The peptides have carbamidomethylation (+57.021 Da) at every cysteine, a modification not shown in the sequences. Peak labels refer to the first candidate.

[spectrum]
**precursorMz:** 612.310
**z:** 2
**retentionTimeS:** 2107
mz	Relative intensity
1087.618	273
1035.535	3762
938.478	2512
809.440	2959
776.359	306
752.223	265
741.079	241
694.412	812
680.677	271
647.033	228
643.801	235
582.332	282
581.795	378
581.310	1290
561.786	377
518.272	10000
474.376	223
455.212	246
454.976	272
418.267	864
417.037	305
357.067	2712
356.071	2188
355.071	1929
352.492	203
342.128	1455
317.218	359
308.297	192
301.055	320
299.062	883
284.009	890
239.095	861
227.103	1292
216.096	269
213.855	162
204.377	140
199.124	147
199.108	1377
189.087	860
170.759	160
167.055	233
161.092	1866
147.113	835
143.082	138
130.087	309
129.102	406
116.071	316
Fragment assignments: y1 = 147.113 | y3 = 317.218 | y4 = 418.267 | y6 = 694.412 | y7 = 809.440 | y8 = 938.478 | y9 = 1035.535 | y9 2+ = 518.272 | y10 2+ = 561.786 | b2 = 189.087 | y1-H2O = 129.102 | y1-NH3 = 130.087 | a2 = 161.092 | int. PE-CO = 199.108 | int. PE = 227.103 | int. PED = 342.128 | int. PEDL = 455.212
Proposed sequence: TSPEDLYTGIK [very high, 99%]
Monoisotopic mass: 1222.6081 Da
From protein: Sperm-associated microtubule inner protein 4 (SPMIP4, Q8N865)
Protein positions: 164-174
Taxon: Homo sapiens
Order not shown by the fragments: L6-Y7, G9-I10

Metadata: Source species: Homo sapiens. MS2 fragmentation method: HCD.